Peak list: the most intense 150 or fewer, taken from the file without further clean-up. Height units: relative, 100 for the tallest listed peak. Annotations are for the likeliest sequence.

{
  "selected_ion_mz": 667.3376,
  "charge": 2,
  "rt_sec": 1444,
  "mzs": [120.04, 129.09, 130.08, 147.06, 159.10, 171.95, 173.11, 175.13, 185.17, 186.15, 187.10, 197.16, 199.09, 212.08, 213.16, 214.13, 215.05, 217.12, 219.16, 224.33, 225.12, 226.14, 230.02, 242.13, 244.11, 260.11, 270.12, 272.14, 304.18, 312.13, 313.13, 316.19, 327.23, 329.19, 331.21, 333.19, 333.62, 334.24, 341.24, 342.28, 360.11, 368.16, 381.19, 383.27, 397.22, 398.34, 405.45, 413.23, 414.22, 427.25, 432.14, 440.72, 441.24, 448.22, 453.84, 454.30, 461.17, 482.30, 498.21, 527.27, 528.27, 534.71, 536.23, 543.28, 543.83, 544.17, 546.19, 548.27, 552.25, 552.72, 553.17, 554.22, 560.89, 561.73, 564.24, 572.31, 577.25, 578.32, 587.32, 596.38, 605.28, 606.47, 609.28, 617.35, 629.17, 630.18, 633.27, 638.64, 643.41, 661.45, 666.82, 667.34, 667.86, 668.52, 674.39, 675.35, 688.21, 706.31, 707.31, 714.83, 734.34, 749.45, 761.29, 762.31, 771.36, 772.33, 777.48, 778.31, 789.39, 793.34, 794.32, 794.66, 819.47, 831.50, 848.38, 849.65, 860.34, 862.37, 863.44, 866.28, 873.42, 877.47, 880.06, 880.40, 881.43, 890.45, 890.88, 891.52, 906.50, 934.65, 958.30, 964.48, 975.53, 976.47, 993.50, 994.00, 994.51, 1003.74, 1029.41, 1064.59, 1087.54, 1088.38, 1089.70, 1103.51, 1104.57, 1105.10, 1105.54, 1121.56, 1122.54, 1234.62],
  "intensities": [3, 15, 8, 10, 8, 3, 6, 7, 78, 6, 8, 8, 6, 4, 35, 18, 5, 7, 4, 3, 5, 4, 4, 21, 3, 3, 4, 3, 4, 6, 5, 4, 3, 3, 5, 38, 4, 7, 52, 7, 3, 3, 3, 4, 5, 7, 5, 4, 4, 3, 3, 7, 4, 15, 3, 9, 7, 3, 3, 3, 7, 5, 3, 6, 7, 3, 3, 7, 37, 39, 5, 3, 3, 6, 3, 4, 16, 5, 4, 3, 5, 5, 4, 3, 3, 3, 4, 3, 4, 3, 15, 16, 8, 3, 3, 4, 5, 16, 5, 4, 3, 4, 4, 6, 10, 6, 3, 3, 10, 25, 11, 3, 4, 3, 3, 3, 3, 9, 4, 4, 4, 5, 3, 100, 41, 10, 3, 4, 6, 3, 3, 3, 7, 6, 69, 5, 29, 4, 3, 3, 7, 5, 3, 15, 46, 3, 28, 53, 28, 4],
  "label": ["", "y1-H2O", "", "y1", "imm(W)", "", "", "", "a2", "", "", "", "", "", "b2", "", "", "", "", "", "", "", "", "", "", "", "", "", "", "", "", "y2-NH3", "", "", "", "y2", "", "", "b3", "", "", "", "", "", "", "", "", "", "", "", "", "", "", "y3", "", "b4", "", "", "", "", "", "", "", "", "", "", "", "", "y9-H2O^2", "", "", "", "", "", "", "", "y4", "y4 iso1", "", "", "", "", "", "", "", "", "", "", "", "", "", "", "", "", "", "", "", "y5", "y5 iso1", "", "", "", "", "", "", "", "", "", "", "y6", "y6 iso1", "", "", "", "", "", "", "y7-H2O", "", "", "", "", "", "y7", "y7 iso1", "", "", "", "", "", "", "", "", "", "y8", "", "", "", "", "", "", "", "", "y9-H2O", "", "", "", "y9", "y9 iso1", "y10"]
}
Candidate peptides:
#1 VIQLSSEEDWK | 99%
Mods: none
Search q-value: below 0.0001
Protein match: Blue (Type 1) copper domain protein (Nmar_1637, A9A1L8)
Stretches of unproven order: none

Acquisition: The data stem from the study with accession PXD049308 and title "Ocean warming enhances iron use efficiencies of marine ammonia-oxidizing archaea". The sample originates from Nitrosopumilus maritimus SCM1. Conditions of this sample: strain: SCM1; material: whole cells; medium: trace metal clean medium with 1 mM ammonia. Protein digestion was performed with trypsin. Which instrument? Orbitrap Fusion. Fragments were measured at unit resolution, so match them within 0.5 m/z.